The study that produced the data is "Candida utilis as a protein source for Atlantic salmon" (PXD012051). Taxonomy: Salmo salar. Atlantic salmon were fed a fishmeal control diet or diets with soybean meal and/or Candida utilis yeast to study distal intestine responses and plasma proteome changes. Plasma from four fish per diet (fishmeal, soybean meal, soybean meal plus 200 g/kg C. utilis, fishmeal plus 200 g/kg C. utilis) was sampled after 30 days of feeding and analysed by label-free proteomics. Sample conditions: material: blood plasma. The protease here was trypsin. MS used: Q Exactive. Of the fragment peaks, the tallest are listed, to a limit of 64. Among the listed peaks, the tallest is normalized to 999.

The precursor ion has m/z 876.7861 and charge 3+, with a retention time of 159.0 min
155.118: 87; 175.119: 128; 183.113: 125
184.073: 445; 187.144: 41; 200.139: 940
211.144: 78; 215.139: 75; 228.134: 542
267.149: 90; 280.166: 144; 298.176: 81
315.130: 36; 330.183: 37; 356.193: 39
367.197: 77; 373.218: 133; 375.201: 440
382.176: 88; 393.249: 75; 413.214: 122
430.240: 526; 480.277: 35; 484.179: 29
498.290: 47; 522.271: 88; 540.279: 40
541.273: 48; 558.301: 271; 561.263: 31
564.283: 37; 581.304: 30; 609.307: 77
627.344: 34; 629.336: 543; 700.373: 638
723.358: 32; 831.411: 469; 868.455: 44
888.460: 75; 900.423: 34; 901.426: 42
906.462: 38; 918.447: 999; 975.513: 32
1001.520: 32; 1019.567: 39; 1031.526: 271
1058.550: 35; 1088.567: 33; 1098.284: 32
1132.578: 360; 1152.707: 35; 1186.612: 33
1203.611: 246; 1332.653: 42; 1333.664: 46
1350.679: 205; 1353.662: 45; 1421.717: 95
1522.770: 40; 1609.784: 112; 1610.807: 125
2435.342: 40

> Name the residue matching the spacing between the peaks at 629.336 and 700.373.
The separation is 71.037, consistent with alanine (A) at residue mass 71.037.

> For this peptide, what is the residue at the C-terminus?
It is arginine (R).

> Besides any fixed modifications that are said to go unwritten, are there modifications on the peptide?
No, none.

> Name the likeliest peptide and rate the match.
NIFFSPLSISTAFATLSMAAQGPTR - 99%

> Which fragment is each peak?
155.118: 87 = unknown; 175.119: 128 = y(1); 183.113: 125 = unknown
184.073: 445 = unknown; 187.144: 41 = int TL-CO; 200.139: 940 = a(2)
211.144: 78 = int PL; 215.139: 75 = int TL; 228.134: 542 = b(2)
267.149: 90 = unknown; 280.166: 144 = int SPL-H2O; 298.176: 81 = int SPL
315.130: 36 = unknown; 330.183: 37 = unknown; 356.193: 39 = y(3)-NH3
367.197: 77 = unknown; 373.218: 133 = y(3); 375.201: 440 = b(3)
382.176: 88 = int FFS; 393.249: 75 = unknown; 413.214: 122 = y(4)-NH3
430.240: 526 = y(4); 480.277: 35 = unknown; 484.179: 29 = unknown
498.290: 47 = int PLSIS; 522.271: 88 = b(4); 540.279: 40 = unknown
541.273: 48 = y(5)-NH3; 558.301: 271 = y(5); 561.263: 31 = unknown
564.283: 37 = unknown; 581.304: 30 = a(5); 609.307: 77 = b(5)
627.344: 34 = unknown; 629.336: 543 = y(6); 700.373: 638 = y(7)
723.358: 32 = unknown; 831.411: 469 = y(8); 868.455: 44 = unknown
888.460: 75 = b(8)-H2O; 900.423: 34 = y(9)-H2O; 901.426: 42 = y(9)-NH3
906.462: 38 = b(8); 918.447: 999 = y(9); 975.513: 32 = unknown
1001.520: 32 = y(20)-H2O(2+); 1019.567: 39 = b(9); 1031.526: 271 = y(10)
1058.550: 35 = unknown; 1088.567: 33 = b(10)-H2O; 1098.284: 32 = unknown
1132.578: 360 = y(11); 1152.707: 35 = unknown; 1186.612: 33 = unknown
1203.611: 246 = y(12); 1332.653: 42 = unknown; 1333.664: 46 = y(13)-NH3
1350.679: 205 = y(13); 1353.662: 45 = unknown; 1421.717: 95 = y(14)
1522.770: 40 = y(15); 1609.784: 112 = y(16); 1610.807: 125 = unknown
2435.342: 40 = unknown